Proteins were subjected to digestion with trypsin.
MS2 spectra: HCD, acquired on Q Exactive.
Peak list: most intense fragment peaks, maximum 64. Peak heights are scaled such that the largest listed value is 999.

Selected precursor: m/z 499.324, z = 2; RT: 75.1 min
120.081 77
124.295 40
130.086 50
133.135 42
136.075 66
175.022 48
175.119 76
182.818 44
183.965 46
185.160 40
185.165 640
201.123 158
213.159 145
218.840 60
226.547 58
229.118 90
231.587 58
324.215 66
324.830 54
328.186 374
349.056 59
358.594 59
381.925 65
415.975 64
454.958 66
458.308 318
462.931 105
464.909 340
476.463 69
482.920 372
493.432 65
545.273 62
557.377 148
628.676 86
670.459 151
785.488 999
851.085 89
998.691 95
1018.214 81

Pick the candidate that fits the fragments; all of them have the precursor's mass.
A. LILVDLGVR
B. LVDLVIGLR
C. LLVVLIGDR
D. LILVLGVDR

The answer is B, LVDLVIGLR.

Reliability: secure, 99%
Annotation: y7 = 785.488, a2 = 185.165, b3 = 328.186, y4 = 458.308, int(DL-CO) = 201.123, y6 = 670.459, y5 = 557.377, b2 = 213.159, int(DL) = 229.118, y1 = 175.119